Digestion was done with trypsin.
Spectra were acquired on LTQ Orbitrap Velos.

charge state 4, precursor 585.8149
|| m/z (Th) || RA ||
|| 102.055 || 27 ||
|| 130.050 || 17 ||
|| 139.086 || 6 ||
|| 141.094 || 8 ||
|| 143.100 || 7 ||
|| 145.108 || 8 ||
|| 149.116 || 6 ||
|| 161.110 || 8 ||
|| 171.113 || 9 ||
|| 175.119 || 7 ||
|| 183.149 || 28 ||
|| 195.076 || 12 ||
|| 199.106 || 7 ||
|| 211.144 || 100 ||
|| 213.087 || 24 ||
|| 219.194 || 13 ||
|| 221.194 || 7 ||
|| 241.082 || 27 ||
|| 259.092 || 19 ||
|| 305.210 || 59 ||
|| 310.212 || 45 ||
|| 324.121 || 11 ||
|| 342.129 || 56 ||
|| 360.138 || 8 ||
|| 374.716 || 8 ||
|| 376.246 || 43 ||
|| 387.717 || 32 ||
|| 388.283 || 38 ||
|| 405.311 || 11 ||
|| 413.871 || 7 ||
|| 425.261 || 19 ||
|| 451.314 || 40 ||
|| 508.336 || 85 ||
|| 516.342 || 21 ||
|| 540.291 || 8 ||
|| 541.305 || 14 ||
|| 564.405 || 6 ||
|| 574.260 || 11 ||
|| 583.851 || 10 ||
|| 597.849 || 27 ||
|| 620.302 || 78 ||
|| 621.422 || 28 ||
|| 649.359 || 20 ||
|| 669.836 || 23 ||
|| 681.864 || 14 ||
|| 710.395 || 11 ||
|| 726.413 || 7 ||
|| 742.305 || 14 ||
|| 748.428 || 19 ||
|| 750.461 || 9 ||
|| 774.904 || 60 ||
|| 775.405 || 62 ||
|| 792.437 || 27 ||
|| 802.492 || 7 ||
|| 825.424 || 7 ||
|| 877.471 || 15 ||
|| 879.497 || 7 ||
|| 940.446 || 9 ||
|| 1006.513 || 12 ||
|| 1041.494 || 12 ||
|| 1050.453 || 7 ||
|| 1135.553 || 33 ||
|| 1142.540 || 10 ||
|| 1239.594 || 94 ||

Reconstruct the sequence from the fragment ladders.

The neutral mass of the precursor (m/z 585.8149, 4+) is 2339.230 Da.

We read the y series from the C-terminus, starting from water plus a proton (19.018):
y1 175.119: +156.101 = R
y3 425.261: +250.142 = a gap, perhaps H + L/I
y4 540.291: +115.030 = D
y6 710.395: +170.104 = a gap, perhaps A + V, or G + L/I
y7 825.424: +115.029 = D
y8 940.446: +115.022 = D
y9 1041.494: +101.048 = T
y10 1142.540: +101.046 = T
y11 1239.594: +97.054 = P
Going from the last y ion to the whole peptide (MH+): 1100.64 = a gap, not read here

Reading the b ions from the N-terminus, with a proton (1.007) as the start:
b1 130.050: +129.043 = a gap consistent with E
b2 259.092: +129.042 = E
b3 360.138: +101.046 = T
b4 792.437: +432.299 = K(+304.21)

The complement of y 1239.594 lies 309.21 from b 792.437: a gap, not read here

From these steps alone: [129.043 Da]ETK[iTRAQ8plex][309.21 Da]PTTDD[170.104 Da]D[250.142 Da]R.

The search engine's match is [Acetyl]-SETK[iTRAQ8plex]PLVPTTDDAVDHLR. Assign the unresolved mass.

- [Acetyl]-S: calculated 129.043, observed 129.043
- PLV: calculated 309.205, observed 309.21
- AV: calculated 170.106, observed 170.104
- HL: calculated 250.143, observed 250.142
Total: 2339.228 Da calculated, 2339.230 Da from the precursor.

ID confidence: secure, 99%
Annotation: 211.144 internal PL, 1239.594 y11, 620.302 y11^2+, 775.405 b4-NH3, 774.904 y14^2+, 305.210 whole tag, 342.129 b3-H2O, 310.212 internal PLV, 387.717 b4-H2O^2+, 183.149 internal PL-CO, 792.437 b4, 102.055 a1, 241.082 b2-H2O, 669.836 y12^2+, 259.092 b2, 425.261 y3, 130.050 b1, 1041.494 y9, 710.395 y6, 1142.540 y10, 940.446 y8, 171.113 internal AV, 360.138 b3, 540.291 y4, 825.424 y7, 175.119 y1, 199.106 internal PT, 413.871 y11^3+